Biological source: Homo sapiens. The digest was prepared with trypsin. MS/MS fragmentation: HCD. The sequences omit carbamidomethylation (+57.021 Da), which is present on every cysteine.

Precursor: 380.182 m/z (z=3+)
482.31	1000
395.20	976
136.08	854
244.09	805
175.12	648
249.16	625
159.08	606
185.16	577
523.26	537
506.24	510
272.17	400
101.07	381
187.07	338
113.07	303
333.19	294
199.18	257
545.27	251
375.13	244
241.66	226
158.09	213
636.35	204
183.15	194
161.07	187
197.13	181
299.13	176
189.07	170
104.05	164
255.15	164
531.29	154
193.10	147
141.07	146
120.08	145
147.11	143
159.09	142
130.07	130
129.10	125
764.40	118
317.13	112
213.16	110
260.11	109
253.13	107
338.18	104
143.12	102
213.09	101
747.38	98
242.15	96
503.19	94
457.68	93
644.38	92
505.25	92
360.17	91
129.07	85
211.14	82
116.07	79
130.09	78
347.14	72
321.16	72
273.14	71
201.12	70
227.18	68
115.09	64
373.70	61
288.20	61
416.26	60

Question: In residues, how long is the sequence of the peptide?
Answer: It has 10 residues.

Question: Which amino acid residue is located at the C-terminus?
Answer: Arginine (R).

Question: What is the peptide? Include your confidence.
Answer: DAGMQLQGYR
Reliability: secure, 99%

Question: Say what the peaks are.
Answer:
175.12	y1
338.18	y2
395.20	y3
523.26	y4
636.35	y5
764.40	y6
187.07	b2
244.09	b3
375.13	b4
503.19	b5
158.09	y1-NH3
321.16	y2-NH3
505.25	y4-H2O
506.24	y4-NH3
747.38	y6-NH3
159.08	a2
347.14	a4
129.07	internal AG
161.07	internal GM-CO
189.07	internal GM
242.15	internal QL
260.11	internal MQ
317.13	internal GMQ
101.07	immonium Q
104.05	immonium M
136.08	immonium Y

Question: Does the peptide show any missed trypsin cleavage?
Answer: None were missed.

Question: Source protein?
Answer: Aspartate aminotransferase, mitochondrial (GOT2, P00505), residues 171 to 180.